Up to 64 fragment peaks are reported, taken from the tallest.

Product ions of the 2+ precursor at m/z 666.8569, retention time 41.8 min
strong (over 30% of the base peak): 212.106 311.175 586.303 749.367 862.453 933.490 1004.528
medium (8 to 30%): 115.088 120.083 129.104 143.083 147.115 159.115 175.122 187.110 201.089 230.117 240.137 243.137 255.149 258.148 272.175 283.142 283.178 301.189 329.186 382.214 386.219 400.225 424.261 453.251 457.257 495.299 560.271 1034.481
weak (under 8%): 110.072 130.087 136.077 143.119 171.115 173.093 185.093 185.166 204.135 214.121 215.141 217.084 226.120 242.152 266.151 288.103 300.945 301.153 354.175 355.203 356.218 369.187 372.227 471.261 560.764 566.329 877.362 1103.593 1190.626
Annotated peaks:
749.367,y6
1004.528,y9
933.490,y8
862.453,y7
311.175,b4-H2O
212.106,b3-H2O
586.303,y5
457.257,y4
382.214,b5-H2O
230.117,b3
272.175,y2
329.186,b4
143.083,b2
386.219,y3
258.148,int(ASV)
453.251,b6-H2O
159.115,int(SV-CO)
115.088,a2
175.122,y1
400.225,b5
240.137,int(ASV-H2O)
201.089,int(EA)
283.142,int(ANP)
301.189,a4
255.149,y2-NH3
187.110,int(SV)
136.077,imm. Y
1103.593,y10
171.115,int(VA)
1190.626,y11
471.261,b6
242.152,int(VAA)
173.093,int(EA-CO)
143.119,int(VA-CO)
372.227,a5
Candidate peptides:
1. AASVAALYEANPR (99%)
Chemical formula: C58H93N17O19; Backbone bonds with an ion: 11 of 12; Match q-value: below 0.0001; Species: Leuconostoc gasicomitatum; Order not fixed by the main ion series: none

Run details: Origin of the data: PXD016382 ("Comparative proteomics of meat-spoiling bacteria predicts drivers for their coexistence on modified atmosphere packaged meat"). Conditions of this sample: material: bacterial cells; medium: meat simulation medium; time: exponential growth phase. Protease: trypsin. Instrument: Q Exactive HF-X, HCD.